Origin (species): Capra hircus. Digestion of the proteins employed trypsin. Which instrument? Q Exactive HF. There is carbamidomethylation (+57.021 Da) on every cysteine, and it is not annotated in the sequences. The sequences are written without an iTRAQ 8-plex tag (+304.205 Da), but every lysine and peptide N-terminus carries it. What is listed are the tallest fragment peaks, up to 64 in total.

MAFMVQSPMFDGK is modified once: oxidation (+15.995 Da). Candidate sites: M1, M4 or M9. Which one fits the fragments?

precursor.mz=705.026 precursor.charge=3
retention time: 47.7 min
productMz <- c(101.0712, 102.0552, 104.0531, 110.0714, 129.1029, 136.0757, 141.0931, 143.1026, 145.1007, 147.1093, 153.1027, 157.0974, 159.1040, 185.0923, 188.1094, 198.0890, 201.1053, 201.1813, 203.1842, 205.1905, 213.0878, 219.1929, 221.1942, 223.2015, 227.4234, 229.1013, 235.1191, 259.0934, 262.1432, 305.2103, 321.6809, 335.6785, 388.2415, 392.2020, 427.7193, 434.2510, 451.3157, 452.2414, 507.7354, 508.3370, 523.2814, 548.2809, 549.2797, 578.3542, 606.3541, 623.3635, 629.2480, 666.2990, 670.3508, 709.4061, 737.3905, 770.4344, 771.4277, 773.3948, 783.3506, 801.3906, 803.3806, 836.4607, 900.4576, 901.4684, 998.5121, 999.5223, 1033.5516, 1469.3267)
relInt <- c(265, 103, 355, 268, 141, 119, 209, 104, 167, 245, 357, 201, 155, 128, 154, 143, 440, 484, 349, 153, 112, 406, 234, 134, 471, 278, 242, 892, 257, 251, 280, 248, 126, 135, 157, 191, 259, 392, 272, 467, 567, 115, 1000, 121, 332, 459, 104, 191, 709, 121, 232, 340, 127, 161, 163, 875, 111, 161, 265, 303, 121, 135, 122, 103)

Position of the modification: M1. Written out: M(+15.99)AFMVQSPMFDGK. M1, not M4, is consistent with b1 at 452.2414, b2 at 523.2814 and b3 at 670.3508. On the basis of b2 at 523.2814, b3 at 670.3508 and b4 at 801.3906, the site that fits is M1, not M9.

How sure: almost certain, 99%
Fragment ions: 101.0712 [imm Q]; 104.0531 [imm M]; 305.2103 [tag ion]; 451.3157 [y1]; 452.2414 [b1]; 508.3370 [y2]; 523.2814 [b2]; 606.3541 [b3-64]; 623.3635 [y3]; 670.3508 [b3]; 737.3905 [b4-64]; 770.4344 [y4]; 773.3948 [a4]; 801.3906 [b4]; 836.4607 [b5-64]; 900.4576 [b5]; 901.4684 [y5]